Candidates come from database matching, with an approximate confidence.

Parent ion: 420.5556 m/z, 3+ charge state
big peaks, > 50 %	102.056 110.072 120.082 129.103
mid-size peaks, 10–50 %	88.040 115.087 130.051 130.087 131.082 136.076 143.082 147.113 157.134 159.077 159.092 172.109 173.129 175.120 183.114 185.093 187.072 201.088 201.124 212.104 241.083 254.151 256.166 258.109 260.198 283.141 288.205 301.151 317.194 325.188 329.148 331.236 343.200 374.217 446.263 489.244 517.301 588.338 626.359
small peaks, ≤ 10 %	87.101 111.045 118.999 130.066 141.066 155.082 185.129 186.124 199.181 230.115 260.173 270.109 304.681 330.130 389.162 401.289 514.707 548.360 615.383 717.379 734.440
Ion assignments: 147.113: y1+ | 260.198: y2+ | 331.236: y3+ | 446.263: y4+ | 517.301: y5+ | 588.338: y6+ | 717.379: y7+ | 143.082: b2+ | 256.166: b3+ | 343.200: b4+ | 129.103: y1-H2O+ | 130.087: y1-NH3+ | 325.188: b4-H2O+ | 115.087: a2+ | 258.109: int(AAD) | 329.148: int(AADA) | 330.130: int(AEE) | 88.040: immonium D | 102.056: immonium E
Likeliest peptide: AALSAEEAADALK (99%)
Formula: C53H90N14O21
Calculated monoisotopic mass: 1258.6405 Da
Precursor mass error: +3.5 ppm
Precursor neutral mass: 1258.645 Da
Residues the ladder does not order: A5-E6

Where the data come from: Species listed for the study: Candidatus Kuenenia stuttgartensis and Candidatus Brocadia sapporoensis. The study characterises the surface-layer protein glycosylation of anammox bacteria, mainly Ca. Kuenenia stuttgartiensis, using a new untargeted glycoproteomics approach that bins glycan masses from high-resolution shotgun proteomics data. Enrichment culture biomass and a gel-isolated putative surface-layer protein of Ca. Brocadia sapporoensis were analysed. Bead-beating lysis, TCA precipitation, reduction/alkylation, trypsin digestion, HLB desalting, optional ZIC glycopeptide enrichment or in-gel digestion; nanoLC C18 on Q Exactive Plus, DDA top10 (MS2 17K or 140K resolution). Sample details: material: enrichment culture biomass. The peptides come from proteins digested with trypsin. Fragmentation was done with HCD.